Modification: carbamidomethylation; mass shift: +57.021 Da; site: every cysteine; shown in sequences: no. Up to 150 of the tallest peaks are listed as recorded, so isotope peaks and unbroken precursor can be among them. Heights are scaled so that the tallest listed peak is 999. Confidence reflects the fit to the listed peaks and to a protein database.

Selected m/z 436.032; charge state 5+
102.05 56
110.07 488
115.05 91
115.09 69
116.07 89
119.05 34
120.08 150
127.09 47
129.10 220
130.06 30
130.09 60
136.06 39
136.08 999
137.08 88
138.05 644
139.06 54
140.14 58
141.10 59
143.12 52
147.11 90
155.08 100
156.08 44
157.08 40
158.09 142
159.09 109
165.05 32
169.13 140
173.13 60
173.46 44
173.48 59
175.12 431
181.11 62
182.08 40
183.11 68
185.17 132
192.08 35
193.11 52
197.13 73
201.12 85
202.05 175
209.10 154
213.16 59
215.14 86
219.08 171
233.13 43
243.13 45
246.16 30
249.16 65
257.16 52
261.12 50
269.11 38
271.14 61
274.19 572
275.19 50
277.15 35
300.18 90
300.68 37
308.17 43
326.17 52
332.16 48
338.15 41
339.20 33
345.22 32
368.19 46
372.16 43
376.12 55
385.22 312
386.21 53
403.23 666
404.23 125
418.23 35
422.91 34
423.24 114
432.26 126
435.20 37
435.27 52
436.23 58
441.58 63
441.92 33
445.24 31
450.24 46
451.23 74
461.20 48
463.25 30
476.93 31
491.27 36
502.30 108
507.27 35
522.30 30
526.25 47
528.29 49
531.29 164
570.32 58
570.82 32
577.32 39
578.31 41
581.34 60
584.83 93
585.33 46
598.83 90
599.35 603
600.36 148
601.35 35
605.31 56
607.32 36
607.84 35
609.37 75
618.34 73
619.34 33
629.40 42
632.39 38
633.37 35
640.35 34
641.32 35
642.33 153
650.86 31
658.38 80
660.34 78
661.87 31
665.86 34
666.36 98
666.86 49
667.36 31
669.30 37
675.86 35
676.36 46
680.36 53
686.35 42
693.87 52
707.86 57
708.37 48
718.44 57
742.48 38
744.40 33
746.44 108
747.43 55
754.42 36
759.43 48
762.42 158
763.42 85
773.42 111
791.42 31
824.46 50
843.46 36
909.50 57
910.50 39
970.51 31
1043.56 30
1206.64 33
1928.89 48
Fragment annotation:
102.05	imm E
110.07	imm H
136.08	imm Y
137.08	imm Y iso1
155.08	b(2)-CH4SO
158.09	y(1)-NH3
169.13	internal PV-CO
175.12	y(1)
181.11	internal AH-CO
193.11	y(3)-H2O^2
197.13	internal PV
209.10	internal AH
215.14	internal LE-CO
219.08	b(2)
233.13	internal M(ox)L-CO
243.13	internal LE
257.16	y(2)-NH3
261.12	internal M(ox)L
274.19	y(2)
275.19	y(2) iso1
300.18	y(5)^2
300.68	y(5)^2 iso1
308.17	internal VAH
326.17	internal PVE
332.16	b(3)
338.15	internal EAH
372.16	internal AHY
385.22	y(3)-H2O
403.23	y(3)
404.23	y(3) iso1
450.24	y(7)^2
461.20	b(4)
502.30	y(4)
581.34	y(5)-H2O
584.83	y(10)^2
599.35	y(5)
609.37	internal PK(gg)VVA
669.30	b(6)
707.86	b(12)^2
708.37	b(12)^2 iso1
744.40	y(6)-H2O
754.42	y(12)^2
762.42	y(6)
763.42	y(6) iso1
970.51	y(8)
1043.56	b(9)-CH4SO
1206.64	b(10)
Interpretation: AM(ox)LEAHPK(gg)VVAHYPVEVR (very high)
Mods: oxidation on M2 and a diglycine remnant of ubiquitin on K8
Molecular formula: C97H154N28O27S
Intensity explained: 51%
Bond coverage: 13 of 17
Protein's organism: Mus musculus
Observed mass: 2175.124 Da
Order taken from the database: A1-M2, A5-H6, P7-K8

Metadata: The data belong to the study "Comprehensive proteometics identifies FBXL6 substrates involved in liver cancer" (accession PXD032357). Organism of origin: Mus musculus. Experimental condition: material: liver tissue; health: hepatocellular carcinoma. Digested with trypsin. Measured on Orbitrap Fusion (HCD).